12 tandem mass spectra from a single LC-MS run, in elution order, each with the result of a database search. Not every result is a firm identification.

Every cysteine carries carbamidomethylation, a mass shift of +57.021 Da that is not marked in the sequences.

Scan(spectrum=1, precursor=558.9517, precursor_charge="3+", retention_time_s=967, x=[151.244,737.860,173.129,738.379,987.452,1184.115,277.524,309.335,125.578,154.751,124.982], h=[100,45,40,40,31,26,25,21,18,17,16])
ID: SISGSKKPTNDSNPSR
Chance of being right: 0.60
Other possibilities: another sequence or form (prob. 0.40)
Fragment annotation: 987.452 -> y9, 737.860 -> y14^2, 173.129 -> a2

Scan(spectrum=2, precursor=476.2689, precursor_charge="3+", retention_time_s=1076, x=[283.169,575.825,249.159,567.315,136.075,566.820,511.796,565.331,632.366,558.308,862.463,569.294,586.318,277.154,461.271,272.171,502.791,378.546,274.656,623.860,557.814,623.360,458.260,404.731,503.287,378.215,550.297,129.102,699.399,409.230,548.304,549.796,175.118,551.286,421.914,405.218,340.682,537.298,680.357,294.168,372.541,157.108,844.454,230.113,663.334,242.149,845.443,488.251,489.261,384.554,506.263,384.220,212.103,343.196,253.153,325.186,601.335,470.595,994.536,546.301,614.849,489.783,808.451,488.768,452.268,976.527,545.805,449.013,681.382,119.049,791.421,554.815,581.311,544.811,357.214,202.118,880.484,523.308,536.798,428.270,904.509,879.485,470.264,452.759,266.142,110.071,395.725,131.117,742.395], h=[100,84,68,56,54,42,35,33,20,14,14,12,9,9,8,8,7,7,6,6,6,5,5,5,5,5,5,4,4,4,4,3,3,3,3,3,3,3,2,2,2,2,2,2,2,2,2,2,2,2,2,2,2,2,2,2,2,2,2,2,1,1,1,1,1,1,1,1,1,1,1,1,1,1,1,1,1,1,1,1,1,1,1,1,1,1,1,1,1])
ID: YIQTLKDHRPR
Chance of being right: 0.99
Fragment annotation: 175.118 -> y1, 272.171 -> y2, 428.270 -> y3, 565.331 -> y4, 283.169 -> y4^2, 680.357 -> y5, 340.682 -> y5^2, 808.451 -> y6, 404.731 -> y6^2, 461.271 -> y7^2, 511.796 -> y8^2, 575.825 -> y9^2, 384.220 -> y9^3, 632.366 -> y10^2, 421.914 -> y10^3, 277.154 -> b2, 506.263 -> b4, 862.463 -> b7, 157.108 -> y1-H2O, 548.304 -> y4-NH3, 274.656 -> y4-NH3^2, 663.334 -> y5-NH3, 791.421 -> y6-NH3, 395.725 -> y6-H2O^2, 904.509 -> y7-NH3, 452.268 -> y7-H2O^2, 452.759 -> y7-NH3^2, 502.791 -> y8-H2O^2, 503.287 -> y8-NH3^2, 566.820 -> y9-H2O^2, 567.315 -> y9-NH3^2, 623.360 -> y10-H2O^2, 488.251 -> b4-H2O, 601.335 -> b5-H2O, 844.454 -> b7-H2O, 845.443 -> b7-NH3, 249.159 -> a2, 470.264 -> prec-H2O^3, 470.595 -> prec-NH3^3, 202.118 -> QT-CO internal, 212.103 -> QT-H2O internal, 230.113 -> QT internal, 242.149 -> IQ internal, 294.168 -> HR internal, 325.186 -> IQT-H2O internal, 343.196 -> IQT internal, 357.214 -> LKD internal, 458.260 -> TLKD internal, 110.071 -> H immonium, 136.075 -> Y immonium, 384.554 -> y9^3 isotope, 623.860 -> y10-H2O^2 isotope

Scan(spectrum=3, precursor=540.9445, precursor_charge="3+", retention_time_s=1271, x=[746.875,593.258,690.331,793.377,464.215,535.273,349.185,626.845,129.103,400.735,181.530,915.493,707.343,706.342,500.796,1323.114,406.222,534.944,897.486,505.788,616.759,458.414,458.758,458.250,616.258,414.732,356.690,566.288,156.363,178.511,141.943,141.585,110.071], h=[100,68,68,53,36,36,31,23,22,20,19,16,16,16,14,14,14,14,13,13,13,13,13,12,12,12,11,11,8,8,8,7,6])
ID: KISRDEVSLEDSSR
Chance of being right: 0.99
Fragment annotation: 349.185 -> y3, 464.215 -> y4, 593.258 -> y5, 706.342 -> y6, 793.377 -> y7, 690.331 -> y12^2, 746.875 -> y13^2, 414.732 -> b7^2, 915.493 -> b8, 458.250 -> b8^2, 356.690 -> b6-NH3^2, 406.222 -> b7-NH3^2, 897.486 -> b8-H2O, 505.788 -> b9-H2O^2, 534.944 -> prec-H2O^3, 535.273 -> prec-NH3^3

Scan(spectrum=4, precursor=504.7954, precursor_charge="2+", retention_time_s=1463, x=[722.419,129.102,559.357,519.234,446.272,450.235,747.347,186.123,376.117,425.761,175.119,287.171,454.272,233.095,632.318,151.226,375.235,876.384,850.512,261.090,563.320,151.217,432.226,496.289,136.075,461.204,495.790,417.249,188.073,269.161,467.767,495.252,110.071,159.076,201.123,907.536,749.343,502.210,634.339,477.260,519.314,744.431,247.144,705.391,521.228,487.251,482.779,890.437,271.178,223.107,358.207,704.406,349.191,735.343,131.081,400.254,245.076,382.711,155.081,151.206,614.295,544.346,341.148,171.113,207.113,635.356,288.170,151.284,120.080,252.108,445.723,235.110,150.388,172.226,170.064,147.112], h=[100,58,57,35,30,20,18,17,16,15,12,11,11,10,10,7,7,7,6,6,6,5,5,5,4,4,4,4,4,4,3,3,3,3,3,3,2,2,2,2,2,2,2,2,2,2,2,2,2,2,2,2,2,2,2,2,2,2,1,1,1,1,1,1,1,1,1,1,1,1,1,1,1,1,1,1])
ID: TGKYLASLR
Chance of being right: 0.99
Fragment annotation: 175.119 -> y1, 375.235 -> y3, 446.272 -> y4, 559.357 -> y5, 722.419 -> y6, 850.512 -> y7, 425.761 -> y7^2, 907.536 -> y8, 454.272 -> y8^2, 159.076 -> b2, 287.171 -> b3, 450.235 -> b4, 563.320 -> b5, 271.178 -> y2-NH3, 358.207 -> y3-NH3, 704.406 -> y6-H2O, 705.391 -> y6-NH3, 417.249 -> y7-NH3^2, 269.161 -> b3-H2O, 432.226 -> b4-H2O, 131.081 -> a2, 495.790 -> prec-H2O^2, 186.123 -> GK internal, 201.123 -> SL internal, 136.075 -> Y immonium, 496.289 -> prec-H2O^2 isotope

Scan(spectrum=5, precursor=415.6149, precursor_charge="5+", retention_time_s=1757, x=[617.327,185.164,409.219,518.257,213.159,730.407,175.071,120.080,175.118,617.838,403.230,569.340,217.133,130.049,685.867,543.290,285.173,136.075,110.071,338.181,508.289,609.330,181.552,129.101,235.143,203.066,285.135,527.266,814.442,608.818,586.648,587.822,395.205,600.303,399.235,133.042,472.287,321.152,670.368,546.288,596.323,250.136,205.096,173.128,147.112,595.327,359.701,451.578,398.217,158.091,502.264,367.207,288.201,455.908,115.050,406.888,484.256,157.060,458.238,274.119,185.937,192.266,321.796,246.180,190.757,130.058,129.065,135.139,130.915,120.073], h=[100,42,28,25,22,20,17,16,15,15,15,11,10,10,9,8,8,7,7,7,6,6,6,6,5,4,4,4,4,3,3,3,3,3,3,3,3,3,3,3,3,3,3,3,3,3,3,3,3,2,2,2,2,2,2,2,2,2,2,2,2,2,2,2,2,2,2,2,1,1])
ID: DSPFGSIHPRDKQTVAYR
Chance of being right: 0.99
Fragment annotation: 175.118 -> y1, 338.181 -> y2, 409.219 -> y3, 508.289 -> y4, 609.330 -> y5, 617.327 -> y10^2, 685.867 -> y11^2, 814.442 -> y14^2, 543.290 -> y14^3, 203.066 -> b2, 158.091 -> y1-NH3, 321.152 -> y2-NH3, 608.818 -> y10-NH3^2, 175.071 -> a2, 205.096 -> FG internal, 395.205 -> GSIH internal, 502.264 -> PFGSI internal, 110.071 -> H immonium, 120.080 -> F immonium, 136.075 -> Y immonium

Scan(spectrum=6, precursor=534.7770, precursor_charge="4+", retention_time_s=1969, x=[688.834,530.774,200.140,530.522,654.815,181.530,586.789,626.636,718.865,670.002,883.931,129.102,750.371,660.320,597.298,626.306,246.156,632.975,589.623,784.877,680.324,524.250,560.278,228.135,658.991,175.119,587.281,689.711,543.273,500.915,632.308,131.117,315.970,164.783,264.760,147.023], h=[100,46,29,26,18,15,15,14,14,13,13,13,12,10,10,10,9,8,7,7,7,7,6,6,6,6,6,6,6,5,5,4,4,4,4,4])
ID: KLQAQMKDYQRELEEAR
Chance of being right: 0.99
Fragment annotation: 175.119 -> y1, 246.156 -> y2, 597.298 -> y9^2, 654.815 -> y10^2, 718.865 -> y11^2, 883.931 -> y14^2, 589.623 -> y14^3, 632.308 -> y15^3, 670.002 -> y16^3, 530.522 -> prec-NH3^4, 530.774 -> prec-NH3^4 isotope

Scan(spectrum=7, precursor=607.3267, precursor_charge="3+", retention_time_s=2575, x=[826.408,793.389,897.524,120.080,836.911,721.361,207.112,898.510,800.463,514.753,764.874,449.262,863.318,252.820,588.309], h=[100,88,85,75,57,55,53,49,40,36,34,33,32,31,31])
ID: EREGPSLGPPPVASALSR
Chance of being right: 0.60
Other possibilities: another sequence or form (prob. 0.40)
Fragment annotation: 800.463 -> y8, 897.524 -> y9, 449.262 -> y9^2, 826.408 -> b8

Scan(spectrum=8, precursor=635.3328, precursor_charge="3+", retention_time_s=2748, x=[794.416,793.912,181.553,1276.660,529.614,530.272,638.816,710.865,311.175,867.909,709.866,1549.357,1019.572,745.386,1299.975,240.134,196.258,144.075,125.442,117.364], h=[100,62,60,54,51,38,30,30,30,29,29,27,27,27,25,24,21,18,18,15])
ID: FGLPAAAPCPKGSFGTAVR
Chance of being right: 0.90
Fragment annotation: 794.416 -> y8, 1019.572 -> y10, 1276.660 -> y12, 638.816 -> y12^2, 709.866 -> y14^2, 745.386 -> y15^2, 793.912 -> y16^2, 529.614 -> y16^3, 240.134 -> PAA internal, 311.175 -> PAAA internal

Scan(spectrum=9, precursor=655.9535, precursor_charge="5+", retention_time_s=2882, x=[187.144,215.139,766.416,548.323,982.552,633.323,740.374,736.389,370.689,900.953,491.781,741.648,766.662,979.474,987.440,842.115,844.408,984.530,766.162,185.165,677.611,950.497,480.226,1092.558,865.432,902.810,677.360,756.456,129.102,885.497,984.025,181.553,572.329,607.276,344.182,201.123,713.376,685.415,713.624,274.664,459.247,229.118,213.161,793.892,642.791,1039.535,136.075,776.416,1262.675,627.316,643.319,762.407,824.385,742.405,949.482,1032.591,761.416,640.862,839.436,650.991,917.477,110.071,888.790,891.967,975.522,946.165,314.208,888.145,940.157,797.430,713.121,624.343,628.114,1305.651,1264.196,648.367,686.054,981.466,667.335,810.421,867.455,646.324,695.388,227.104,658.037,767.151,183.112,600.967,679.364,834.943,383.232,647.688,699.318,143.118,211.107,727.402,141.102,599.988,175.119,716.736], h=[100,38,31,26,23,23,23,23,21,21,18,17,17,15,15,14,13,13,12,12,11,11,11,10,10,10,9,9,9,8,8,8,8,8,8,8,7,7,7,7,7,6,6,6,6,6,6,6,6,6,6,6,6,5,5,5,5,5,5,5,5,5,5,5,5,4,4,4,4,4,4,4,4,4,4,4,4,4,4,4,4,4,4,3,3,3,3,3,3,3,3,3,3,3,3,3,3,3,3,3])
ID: TIVITSHPGQIVKHGDIKCVLNEGMPIYR
Chance of being right: 0.90
Fragment annotation: 175.119 -> y1, 548.323 -> y4, 274.664 -> y4^2, 679.364 -> y5, 736.389 -> y6, 865.432 -> y7, 979.474 -> y8, 1092.558 -> y9, 740.374 -> y12^2, 677.360 -> y17^3, 1262.675 -> y22^2, 842.115 -> y22^3, 950.497 -> y25^3, 215.139 -> b2, 314.208 -> b3, 756.456 -> b14^2, 667.335 -> y11-H2O^2, 187.144 -> a2, 110.071 -> H immonium, 136.075 -> Y immonium

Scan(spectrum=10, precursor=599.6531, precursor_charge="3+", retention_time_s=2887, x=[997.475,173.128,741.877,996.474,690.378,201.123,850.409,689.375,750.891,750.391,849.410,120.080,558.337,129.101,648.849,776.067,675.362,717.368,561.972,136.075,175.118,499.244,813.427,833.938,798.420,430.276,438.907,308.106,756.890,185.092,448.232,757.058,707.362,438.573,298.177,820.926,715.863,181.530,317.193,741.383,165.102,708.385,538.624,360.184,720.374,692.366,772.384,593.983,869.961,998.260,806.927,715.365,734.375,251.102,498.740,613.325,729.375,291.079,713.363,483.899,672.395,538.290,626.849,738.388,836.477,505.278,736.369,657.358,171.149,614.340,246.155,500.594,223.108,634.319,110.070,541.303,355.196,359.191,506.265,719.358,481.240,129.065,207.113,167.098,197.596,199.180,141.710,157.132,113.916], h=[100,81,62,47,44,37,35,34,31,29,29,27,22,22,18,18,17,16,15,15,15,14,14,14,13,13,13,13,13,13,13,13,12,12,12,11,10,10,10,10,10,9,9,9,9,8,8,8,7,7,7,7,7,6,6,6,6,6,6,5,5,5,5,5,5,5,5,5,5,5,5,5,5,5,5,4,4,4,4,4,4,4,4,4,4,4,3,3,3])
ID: (ac)-AALGEPVRLERDICR
Chance of being right: 0.99
Fragment annotation: 175.118 -> y1, 448.232 -> y3, 719.358 -> y5, 360.184 -> y5^2, 481.240 -> y7^2, 657.358 -> y10^2, 750.391 -> y12^2, 500.594 -> y12^3, 806.927 -> y13^2, 538.290 -> y13^3, 561.972 -> y14^3, 185.092 -> b2, 298.177 -> b3, 355.196 -> b4, 836.477 -> b8, 675.362 -> b12^2, 648.849 -> y10-NH3^2, 713.363 -> y11-NH3^2, 741.383 -> y12-H2O^2, 741.877 -> y12-NH3^2, 798.420 -> y13-NH3^2, 833.938 -> y14-NH3^2, 593.983 -> prec-NH3^3, 538.624 -> y13^3 isotope, 750.891 -> y12^2 isotope
Probable co-eluting peptide: TVFCMQLAAR, charge 2, m/z 598.80; its peaks: 201.123 -> b2, 246.155 -> y2, 317.193 -> y3, 430.276 -> y4, 558.337 -> y5, 689.375 -> y6, 849.410 -> y7, 996.474 -> y8

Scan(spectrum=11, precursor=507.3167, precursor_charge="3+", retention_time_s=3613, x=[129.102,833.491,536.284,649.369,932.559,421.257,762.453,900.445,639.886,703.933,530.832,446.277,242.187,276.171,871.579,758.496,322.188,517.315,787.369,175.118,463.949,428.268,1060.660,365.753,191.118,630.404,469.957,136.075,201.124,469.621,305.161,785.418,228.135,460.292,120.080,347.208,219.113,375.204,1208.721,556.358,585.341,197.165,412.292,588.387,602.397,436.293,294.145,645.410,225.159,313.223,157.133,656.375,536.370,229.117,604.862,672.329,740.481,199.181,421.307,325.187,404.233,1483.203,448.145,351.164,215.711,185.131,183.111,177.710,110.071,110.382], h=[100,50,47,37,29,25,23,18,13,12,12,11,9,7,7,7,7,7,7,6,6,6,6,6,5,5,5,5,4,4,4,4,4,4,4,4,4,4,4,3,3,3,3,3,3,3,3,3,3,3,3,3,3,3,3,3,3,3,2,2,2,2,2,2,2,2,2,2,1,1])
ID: LKAFKVALLDVFR
Chance of being right: 0.99
Fragment annotation: 175.118 -> y1, 322.188 -> y2, 421.257 -> y3, 536.284 -> y4, 649.369 -> y5, 325.187 -> y5^2, 762.453 -> y6, 833.491 -> y7, 932.559 -> y8, 1060.660 -> y9, 530.832 -> y9^2, 639.886 -> y11^2, 703.933 -> y12^2, 469.621 -> y12^3, 242.187 -> b2, 313.223 -> b3, 460.292 -> b4, 588.387 -> b5, 758.496 -> b7, 871.579 -> b8, 436.293 -> b8^2, 305.161 -> y2-NH3, 404.233 -> y3-NH3, 225.159 -> b2-NH3, 740.481 -> b7-H2O, 157.133 -> AL-CO internal, 185.131 -> AL internal, 191.118 -> AF-CO internal, 201.124 -> LD-CO internal, 219.113 -> AF internal, 229.117 -> LD internal, 276.171 -> FK internal, 347.208 -> KAF internal, 412.292 -> KVAL internal, 446.277 -> AFKV internal, 120.080 -> F immonium, 469.957 -> y12^3 isotope

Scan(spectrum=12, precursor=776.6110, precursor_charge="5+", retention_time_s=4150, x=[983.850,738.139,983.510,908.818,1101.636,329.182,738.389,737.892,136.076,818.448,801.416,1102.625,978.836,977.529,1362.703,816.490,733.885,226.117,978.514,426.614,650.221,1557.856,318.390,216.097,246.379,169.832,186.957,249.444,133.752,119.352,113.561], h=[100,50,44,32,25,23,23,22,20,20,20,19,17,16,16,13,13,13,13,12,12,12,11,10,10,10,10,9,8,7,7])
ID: TNLIVNYLPQNMTQDELRSLFSSIGEVESAKLIR
Chance of being right: 0.60
Other possibilities: another sequence or form (prob. 0.40)
Fragment annotation: 816.490 -> y7, 1101.636 -> y10, 983.510 -> y26^3, 216.097 -> b2, 329.182 -> b3, 818.448 -> b7, 801.416 -> b7-NH3, 136.076 -> Y immonium, 983.850 -> y26^3 isotope

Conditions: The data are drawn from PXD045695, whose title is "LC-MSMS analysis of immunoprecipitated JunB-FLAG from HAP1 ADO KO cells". Sampled organism(s): Homo sapiens. Flag-Trap immunoprecipitation of JUNB-FLAG, on-bead reduction (DTT), alkylation (chloroacetamide), overnight Arg-C digestion, C18 desalting; nanoLC (Ultimate 3000, EASY-spray) coupled to Orbitrap Eclipse, label-free DDA. Sample details: strain: HAP1; material: cells; genotype: ADO knockout, transfected with JUNB-FLAG plasmid; health: chronic myelogenous leukemia derived cell line; treatment: non-targeting control siRNA; dose: 25 nM siRNA; medium: IMDM; extract: JUNB-FLAG immunoprecipitation (Flag-Trap), Arg-C digest. Acquisition details: instrument Orbitrap Eclipse, fragmentation HCD.